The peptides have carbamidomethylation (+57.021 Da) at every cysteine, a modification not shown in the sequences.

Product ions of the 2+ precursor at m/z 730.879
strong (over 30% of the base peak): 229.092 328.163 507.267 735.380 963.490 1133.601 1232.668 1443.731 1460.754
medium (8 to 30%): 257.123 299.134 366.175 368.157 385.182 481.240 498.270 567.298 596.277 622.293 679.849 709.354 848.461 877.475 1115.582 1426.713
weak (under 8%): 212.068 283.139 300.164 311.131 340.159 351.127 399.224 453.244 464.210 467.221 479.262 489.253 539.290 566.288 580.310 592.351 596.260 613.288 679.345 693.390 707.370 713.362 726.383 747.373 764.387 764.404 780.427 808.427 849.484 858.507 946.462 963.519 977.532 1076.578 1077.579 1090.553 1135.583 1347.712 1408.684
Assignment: NNVGLDLLDHLTH
Estimated confidence: firm, 99%
Mods: none; From protein: 4-hydroxyphenylpyruvate dioxygenase (CCNA_02616, A0A0H3CB33)
Fragment assignments: [(257.123, "y2"), (507.267, "y4"), (622.293, "y5"), (735.380, "y6"), (848.461, "y7"), (963.490, "y8"), (1076.578, "y9"), (1133.601, "y10"), (567.298, "y10^2"), (1232.668, "y11"), (229.092, "b2"), (328.163, "b3"), (385.182, "b4"), (498.270, "b5"), (613.288, "b6"), (726.383, "b7"), (489.253, "y4-H2O"), (1115.582, "y10-H2O"), (212.068, "b2-NH3"), (311.131, "b3-NH3"), (368.157, "b4-NH3"), (481.240, "b5-NH3"), (596.260, "b6-NH3"), (709.354, "b7-NH3"), (300.164, "a3"), (1460.754, "p"), (366.175, "int LDH"), (399.224, "int GLDL"), (479.262, "int LLDH"), (1077.579, "y9+i")]

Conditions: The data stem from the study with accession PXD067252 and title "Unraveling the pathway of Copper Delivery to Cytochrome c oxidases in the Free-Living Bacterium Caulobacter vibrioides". The sample was sourced from Caulobacter vibrioides NA1000. Sample conditions: strain: NA1000; material: whole cells. The protease here was trypsin. MS/MS acquired on timsTOF Pro.